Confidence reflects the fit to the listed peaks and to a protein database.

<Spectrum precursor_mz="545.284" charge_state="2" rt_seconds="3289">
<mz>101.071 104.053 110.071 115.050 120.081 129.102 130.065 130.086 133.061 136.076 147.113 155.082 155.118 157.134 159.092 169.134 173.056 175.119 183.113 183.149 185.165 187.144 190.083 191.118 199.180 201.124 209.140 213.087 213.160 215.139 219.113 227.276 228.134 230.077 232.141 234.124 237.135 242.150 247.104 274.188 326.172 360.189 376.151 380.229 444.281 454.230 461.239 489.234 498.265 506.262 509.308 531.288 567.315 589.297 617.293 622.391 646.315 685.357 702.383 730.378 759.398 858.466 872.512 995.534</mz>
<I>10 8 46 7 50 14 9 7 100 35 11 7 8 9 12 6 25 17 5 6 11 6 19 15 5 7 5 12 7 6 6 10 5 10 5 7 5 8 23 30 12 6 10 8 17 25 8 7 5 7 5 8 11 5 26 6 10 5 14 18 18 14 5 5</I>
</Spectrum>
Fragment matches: Imm-Q = 101.071, y1-H2O = 115.050, y1 = 133.061, Imm-Y = 136.076, y2-NH3 = 173.056, y2 = 190.083, internal IGG = 228.134, y3-NH3 = 230.077, y3 = 247.104, internal PDL = 326.172, y4 = 360.189, b3 = 376.151, internal PDLQ = 454.230, a4 = 461.239, b4 = 489.234, internal PDLQI = 567.315, a5 = 589.297, b5 = 617.293, a6 = 702.383, b6 = 730.378
Likeliest peptide: YPDLQIIGGN
Certainty: 99%
Mods: none
Intensity explained: 44%
Backbone bonds with an ion: 7 of 9
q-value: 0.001
Precursor neutral mass: 1088.553 Da
Peptide ends: one end was not made by the enzyme
Order taken from the database: Y1-D3

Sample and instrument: Enzyme used for proteolysis: trypsin. Fragmentation | HCD.